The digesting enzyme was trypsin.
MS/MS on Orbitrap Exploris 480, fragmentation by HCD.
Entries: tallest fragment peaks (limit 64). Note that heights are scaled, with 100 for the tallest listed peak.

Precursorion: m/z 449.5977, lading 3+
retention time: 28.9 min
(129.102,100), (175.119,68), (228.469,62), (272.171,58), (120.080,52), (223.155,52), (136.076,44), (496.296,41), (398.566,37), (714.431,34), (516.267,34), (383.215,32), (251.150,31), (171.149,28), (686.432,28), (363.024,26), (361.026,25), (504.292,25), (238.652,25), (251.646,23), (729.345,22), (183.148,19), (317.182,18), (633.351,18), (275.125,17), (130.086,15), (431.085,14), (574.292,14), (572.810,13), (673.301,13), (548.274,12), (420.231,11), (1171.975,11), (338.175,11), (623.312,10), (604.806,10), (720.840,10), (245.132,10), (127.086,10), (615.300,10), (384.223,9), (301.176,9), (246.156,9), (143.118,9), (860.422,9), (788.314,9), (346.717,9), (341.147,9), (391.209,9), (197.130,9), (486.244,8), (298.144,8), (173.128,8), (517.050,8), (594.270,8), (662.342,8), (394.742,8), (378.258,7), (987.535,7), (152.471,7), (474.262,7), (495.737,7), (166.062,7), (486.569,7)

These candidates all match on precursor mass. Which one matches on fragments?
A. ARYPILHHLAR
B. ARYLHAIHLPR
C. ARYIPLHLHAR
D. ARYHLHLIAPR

Answer: C
Compare the matched b and y ions: 8 for A, 4 for B, 10 for C and 3 for D.

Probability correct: 99%
Fragment annotation: immonium Y 136.076, y1 175.119, y2 246.156, b5++ 301.176, y5++ 317.182, y3 383.215, b3 391.209, y4 496.296, b4 504.292, y5 633.351, a6 686.432, b6 714.431